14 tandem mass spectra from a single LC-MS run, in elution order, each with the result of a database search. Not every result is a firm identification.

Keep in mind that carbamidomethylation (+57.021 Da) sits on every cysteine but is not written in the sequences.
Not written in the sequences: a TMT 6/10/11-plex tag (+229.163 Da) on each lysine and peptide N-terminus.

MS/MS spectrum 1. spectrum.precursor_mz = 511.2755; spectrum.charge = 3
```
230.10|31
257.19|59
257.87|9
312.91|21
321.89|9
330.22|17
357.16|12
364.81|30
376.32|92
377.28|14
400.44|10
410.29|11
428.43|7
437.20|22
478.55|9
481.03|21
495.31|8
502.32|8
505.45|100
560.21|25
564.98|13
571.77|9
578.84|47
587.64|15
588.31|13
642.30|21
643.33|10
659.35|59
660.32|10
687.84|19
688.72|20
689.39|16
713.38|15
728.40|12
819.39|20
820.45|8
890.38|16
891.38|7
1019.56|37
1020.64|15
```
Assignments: y1 at 376.32 | y2^2 at 257.19 | y3 at 642.30 | y4 at 713.38 | y4^2 at 357.16 | y5^2 at 437.20 | y8^2 at 571.77 | b3 at 560.21 | b4 at 659.35 | b4^2 at 330.22 | b5 at 819.39 | b5^2 at 410.29 | b6 at 890.38 | b7 at 1019.56 | b8^2 at 578.84 | y2-18 at 495.31 | y5-18^2 at 428.43 | precursor-18^3 at 505.45 | y1 iso1 at 377.28 | y3 iso1 at 643.33 | b4 iso1 at 660.32 | b5 iso1 at 820.45 | b6 iso1 at 891.38 | b7 iso1 at 1020.64
Call: CLGVCAEHK, 99%

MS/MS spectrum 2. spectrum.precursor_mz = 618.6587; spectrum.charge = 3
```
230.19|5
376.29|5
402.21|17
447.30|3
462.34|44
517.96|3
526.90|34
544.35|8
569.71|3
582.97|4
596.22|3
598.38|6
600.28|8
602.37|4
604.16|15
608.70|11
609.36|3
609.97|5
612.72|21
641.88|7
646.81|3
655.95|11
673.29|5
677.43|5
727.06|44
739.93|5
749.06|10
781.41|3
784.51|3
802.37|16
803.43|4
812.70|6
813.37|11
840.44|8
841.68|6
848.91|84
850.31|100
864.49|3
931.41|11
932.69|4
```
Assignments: -
Call: no peptide assigned

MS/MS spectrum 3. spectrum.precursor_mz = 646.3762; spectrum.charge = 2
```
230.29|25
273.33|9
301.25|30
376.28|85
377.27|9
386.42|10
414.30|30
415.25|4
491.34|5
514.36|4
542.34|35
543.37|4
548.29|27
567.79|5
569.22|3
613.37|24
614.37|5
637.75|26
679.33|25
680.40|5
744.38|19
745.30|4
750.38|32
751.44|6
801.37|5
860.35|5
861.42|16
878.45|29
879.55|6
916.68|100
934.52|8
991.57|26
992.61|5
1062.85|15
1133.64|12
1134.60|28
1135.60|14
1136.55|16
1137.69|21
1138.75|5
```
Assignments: y1 at 376.28 | y2 at 491.34 | y3 at 548.29 | y4 at 679.33 | y5 at 750.38 | y6 at 878.45 | y7 at 991.57 | b1 at 301.25 | b2 at 414.30 | b3 at 542.34 | b4 at 613.37 | b5 at 744.38 | b6 at 801.37 | y6-18 at 860.35 | y6-17 at 861.42 | a1 at 273.33 | a2 at 386.42 | a3 at 514.36 | y1 iso1 at 377.27 | b2 iso1 at 415.25 | b3 iso1 at 543.37 | b4 iso1 at 614.37 | y4 iso1 at 680.40 | b5 iso1 at 745.30 | y5 iso1 at 751.44 | y6 iso1 at 879.55 | y7 iso1 at 992.61
Call: AIQAMGDK, 99%

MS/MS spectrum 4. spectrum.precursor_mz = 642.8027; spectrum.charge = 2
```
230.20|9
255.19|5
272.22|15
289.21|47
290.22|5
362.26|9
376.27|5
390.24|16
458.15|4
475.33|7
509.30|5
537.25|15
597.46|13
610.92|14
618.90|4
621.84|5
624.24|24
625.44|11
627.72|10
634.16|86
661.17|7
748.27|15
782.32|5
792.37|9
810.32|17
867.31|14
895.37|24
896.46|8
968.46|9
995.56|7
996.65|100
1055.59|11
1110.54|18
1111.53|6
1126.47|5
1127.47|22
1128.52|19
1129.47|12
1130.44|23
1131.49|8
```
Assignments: y2 at 289.21 | y4 at 475.33 | y5 at 661.17 | y6 at 748.27 | y7 at 895.37 | b1 at 390.24 | b2 at 537.25 | b3 at 624.24 | b4 at 810.32 | b5 at 867.31 | b6 at 996.65 | b7 at 1110.54 | y2-17 at 272.22 | y4-17 at 458.15 | b4-18 at 792.37 | a1 at 362.26 | a2 at 509.30 | a4 at 782.32 | a6 at 968.46 | precursor-18^2 at 634.16 | y7 iso1 at 896.46 | b7 iso1 at 1111.53
Call: CFSWGENR, 99%

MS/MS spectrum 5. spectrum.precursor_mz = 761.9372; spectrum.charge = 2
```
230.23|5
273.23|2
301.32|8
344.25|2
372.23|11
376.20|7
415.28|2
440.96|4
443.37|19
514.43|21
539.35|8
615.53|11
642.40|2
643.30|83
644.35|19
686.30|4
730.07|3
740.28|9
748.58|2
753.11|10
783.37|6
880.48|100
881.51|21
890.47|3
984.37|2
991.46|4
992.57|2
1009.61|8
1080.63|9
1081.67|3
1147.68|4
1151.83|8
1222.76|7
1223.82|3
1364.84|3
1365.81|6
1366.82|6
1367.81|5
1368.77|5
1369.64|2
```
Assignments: y1 at 376.20 | y2 at 539.35 | y3 at 686.30 | y4 at 783.37 | y5 at 880.48 | y5^2 at 440.96 | y6 at 1009.61 | y7 at 1080.63 | y8 at 1151.83 | y9 at 1222.76 | b1 at 301.32 | b2 at 372.23 | b3 at 443.37 | b4 at 514.43 | b5 at 643.30 | b6 at 740.28 | b8 at 984.37 | b9 at 1147.68 | y6-18 at 991.46 | a1 at 273.23 | a2 at 344.25 | a3 at 415.28 | a5 at 615.53 | precursor-18^2 at 753.11 | b5 iso1 at 644.35 | y5 iso1 at 881.51 | y7 iso1 at 1081.67 | y9 iso1 at 1223.82
Call: AAAAEPPFYK, 99%

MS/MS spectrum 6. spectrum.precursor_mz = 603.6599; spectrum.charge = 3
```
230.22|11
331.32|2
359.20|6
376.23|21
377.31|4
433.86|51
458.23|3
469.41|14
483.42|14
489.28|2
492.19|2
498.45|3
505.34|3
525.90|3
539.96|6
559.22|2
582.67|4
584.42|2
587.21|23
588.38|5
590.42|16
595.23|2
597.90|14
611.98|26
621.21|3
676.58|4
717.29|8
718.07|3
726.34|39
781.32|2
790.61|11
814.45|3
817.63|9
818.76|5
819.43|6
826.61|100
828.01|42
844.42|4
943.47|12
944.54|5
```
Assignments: -
Call: no confident match

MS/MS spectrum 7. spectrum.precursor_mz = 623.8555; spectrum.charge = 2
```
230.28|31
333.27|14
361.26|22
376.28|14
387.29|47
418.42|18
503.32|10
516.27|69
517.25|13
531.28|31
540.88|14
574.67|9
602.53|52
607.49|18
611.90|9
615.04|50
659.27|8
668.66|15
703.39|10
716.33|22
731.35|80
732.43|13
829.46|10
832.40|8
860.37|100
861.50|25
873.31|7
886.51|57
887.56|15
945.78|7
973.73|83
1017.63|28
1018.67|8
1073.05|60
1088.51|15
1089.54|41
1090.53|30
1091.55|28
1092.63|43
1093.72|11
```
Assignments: y3 at 387.29 | y4 at 516.27 | y6 at 716.33 | y7 at 829.46 | y8 at 886.51 | b1 at 361.26 | b2 at 418.42 | b3 at 531.28 | b4 at 602.53 | b5 at 731.35 | b6 at 860.37 | b7 at 973.73 | a1 at 333.27 | a3 at 503.32 | a5 at 703.39 | a6 at 832.40 | a7 at 945.78 | precursor-18^2 at 615.04 | y4 iso1 at 517.25 | b5 iso1 at 732.43 | b6 iso1 at 861.50 | y8 iso1 at 887.56
Call: MGLAEELVR, 99%

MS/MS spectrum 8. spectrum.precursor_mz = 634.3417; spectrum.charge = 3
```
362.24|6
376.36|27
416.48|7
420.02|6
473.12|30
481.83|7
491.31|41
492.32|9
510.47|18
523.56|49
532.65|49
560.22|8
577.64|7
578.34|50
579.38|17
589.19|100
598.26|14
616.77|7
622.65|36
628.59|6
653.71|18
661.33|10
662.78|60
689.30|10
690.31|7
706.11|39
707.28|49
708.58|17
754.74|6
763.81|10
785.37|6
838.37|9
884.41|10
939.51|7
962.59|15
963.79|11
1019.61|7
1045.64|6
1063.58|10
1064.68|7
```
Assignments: y1 at 376.36 | y2 at 491.31 | y3 at 578.34 | y4 at 707.28 | y5 at 838.37 | y6 at 939.51 | b4 at 661.33 | b7 at 962.59 | b7^2 at 481.83 | b8 at 1063.58 | b8^2 at 532.65 | b9^2 at 598.26 | b10^2 at 662.78 | b11^2 at 706.11 | b12^2 at 763.81 | y4-18 at 689.30 | b6-18^2 at 416.48 | b8-18 at 1045.64 | b8-18^2 at 523.56 | precursor-18^3 at 628.59 | y2 iso1 at 492.32 | y3 iso1 at 579.38 | b8 iso1 at 1064.68
Call: NIGFSTLTMESDK, 99%

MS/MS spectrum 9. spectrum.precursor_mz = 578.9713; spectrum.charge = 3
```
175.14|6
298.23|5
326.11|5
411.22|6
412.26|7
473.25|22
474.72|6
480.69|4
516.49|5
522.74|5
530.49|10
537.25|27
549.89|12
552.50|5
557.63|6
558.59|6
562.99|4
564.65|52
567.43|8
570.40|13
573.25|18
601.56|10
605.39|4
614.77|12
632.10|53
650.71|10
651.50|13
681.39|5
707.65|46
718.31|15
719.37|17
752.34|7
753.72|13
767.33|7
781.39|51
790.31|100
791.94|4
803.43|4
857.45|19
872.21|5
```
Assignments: -
Call: not identified

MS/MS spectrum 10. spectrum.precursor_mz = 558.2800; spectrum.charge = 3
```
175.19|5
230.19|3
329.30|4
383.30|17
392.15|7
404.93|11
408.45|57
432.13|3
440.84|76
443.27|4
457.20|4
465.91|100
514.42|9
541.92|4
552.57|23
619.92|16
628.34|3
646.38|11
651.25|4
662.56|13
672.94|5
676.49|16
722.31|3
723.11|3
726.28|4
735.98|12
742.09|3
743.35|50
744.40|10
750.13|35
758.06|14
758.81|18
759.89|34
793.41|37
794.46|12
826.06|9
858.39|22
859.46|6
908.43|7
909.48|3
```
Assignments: y1 at 175.19 | y5 at 646.38 | y6 at 793.41 | y7^2 at 465.91 | y11^2 at 672.94 | b1 at 329.30 | b2 at 443.27 | b5 at 743.35 | b6^2 at 440.84 | b9^2 at 619.92 | b10^2 at 676.49 | b11^2 at 750.13 | b5-17 at 726.28 | b7^2 or y8-18^2 at 514.42 | precursor-18^3 at 552.57 | b5 iso1 at 744.40 | y6 iso1 at 794.46
Call: VNNADDFPNLFR, carrying a sodium ion in place of a proton (+21.982 Da) at an undetermined site, 90%

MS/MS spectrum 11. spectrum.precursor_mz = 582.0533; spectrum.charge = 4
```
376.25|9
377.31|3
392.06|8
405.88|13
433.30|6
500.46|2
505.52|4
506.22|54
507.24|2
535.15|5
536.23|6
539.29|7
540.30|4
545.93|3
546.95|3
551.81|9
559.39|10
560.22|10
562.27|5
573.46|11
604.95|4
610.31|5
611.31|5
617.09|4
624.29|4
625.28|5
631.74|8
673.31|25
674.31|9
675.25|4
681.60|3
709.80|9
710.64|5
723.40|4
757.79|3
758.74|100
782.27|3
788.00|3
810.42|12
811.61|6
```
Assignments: -
Call: unassigned

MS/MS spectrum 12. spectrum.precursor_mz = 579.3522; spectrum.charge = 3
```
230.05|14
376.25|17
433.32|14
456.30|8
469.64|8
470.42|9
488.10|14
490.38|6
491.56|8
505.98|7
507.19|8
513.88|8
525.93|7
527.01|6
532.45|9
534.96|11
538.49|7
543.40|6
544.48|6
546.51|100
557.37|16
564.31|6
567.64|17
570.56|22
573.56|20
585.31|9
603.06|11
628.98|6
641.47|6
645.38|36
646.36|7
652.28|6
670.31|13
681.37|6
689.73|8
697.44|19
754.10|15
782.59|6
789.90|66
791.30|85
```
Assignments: y1 at 376.25 | y2 at 433.32 | y3 at 532.45 | y4 at 645.38 | y5 at 782.59 | y7^2 at 469.64 | y11^2 at 697.44 | b2 at 456.30 | b3 at 585.31 | b8^2 at 546.51 | b9^2 at 603.06 | b10^2 at 652.28 | a3 at 557.37 | precursor-18^3 at 573.56 | y4 iso1 at 646.36
Call: LIEVNGVDLVGK with a sodium ion in place of a proton (+21.982 Da) (unlocalised), 90%

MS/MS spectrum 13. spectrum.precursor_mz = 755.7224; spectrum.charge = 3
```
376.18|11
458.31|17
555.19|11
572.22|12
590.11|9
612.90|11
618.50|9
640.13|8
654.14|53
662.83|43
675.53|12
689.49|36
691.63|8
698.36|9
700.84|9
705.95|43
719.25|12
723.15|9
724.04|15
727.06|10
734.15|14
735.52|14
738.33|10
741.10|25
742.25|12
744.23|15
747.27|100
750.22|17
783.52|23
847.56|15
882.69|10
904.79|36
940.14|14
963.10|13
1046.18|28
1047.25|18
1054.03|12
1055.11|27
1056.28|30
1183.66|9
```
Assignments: y5 at 572.22 | y13^2 at 783.52 | y15^2 at 904.79 | b2 at 458.31 | b9^2 at 654.14 | b10^2 at 719.25 | b12^2 at 847.56 | b16^2 at 1046.18
Call: IDLENTLEQEQEALVNR + a sodium ion in place of a proton (+21.982 Da) (site open), 40%; else another sequence or form, 60%

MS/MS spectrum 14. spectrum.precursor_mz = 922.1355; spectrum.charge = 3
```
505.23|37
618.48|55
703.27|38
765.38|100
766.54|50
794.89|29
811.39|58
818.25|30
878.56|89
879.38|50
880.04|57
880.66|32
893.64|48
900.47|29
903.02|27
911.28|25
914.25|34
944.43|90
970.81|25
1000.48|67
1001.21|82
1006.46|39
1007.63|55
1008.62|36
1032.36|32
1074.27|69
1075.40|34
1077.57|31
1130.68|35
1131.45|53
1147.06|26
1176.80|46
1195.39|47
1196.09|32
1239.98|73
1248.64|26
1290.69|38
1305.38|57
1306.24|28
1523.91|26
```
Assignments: y2 at 505.23 | y3 at 618.48 | y4 at 765.38 | y5 at 878.56 | y6 at 1007.63 | y11^2 at 794.89 | b4 at 703.27 | b5 at 818.25 | b7 at 1077.57 | b15^2 at 1000.48 | b16^2 at 1074.27 | b17^2 at 1130.68 | b18^2 at 1195.39 | y4 iso1 at 766.54 | y6 iso1 at 1008.62
Call: MQVDDCVVAQNMHELFLEK, 99%

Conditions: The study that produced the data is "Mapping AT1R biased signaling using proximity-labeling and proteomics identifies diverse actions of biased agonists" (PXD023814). The sample was prepared from Homo sapiens. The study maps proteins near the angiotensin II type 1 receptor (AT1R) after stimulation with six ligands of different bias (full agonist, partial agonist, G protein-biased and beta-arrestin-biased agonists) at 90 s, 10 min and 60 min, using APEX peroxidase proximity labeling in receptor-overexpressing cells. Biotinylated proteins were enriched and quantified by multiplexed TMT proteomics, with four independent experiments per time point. Conditions of this sample: material: cells (streptavidin-enriched proximity-labeled proteins); genotype: doxycycline-inducible AT1R-APEX overexpression; extract: biotin-streptavidin enrichment; method: TMT multiplexed labeling, Orbitrap. The protease here was trypsin. Peptide fragmentation: CID. Fragment tolerance: 0.5 m/z.